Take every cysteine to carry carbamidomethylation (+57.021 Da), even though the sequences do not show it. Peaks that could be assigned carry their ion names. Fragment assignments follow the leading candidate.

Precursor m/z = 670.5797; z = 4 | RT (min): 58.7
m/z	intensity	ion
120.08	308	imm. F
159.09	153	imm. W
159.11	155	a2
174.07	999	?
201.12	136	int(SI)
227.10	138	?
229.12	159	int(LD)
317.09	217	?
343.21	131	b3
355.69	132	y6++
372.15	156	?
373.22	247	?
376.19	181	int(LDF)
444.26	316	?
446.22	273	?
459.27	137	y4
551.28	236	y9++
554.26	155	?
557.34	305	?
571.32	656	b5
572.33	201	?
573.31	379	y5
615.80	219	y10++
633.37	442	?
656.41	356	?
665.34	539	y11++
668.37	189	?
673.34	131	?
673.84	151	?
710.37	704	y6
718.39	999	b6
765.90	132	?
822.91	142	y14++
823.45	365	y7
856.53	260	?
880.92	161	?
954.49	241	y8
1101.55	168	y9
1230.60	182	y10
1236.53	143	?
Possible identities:
  SVRLDFW[Oxidation]DDSIVEFMIHNGNLR (confidence 0.99)
Mods: oxidation on W7
Chemical formula: C119H179N33O36S
Precursor mass error: -0.5 ppm
Intensity explained: 56%
Backbone bonds with an ion: 12 of 21
Order taken from the database: S1-R3, L4-D5, W7-D8, D9-I11, G19-R22

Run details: This sample is of Homo sapiens origin. Digestion enzyme: trypsin. Fragmentation | HCD.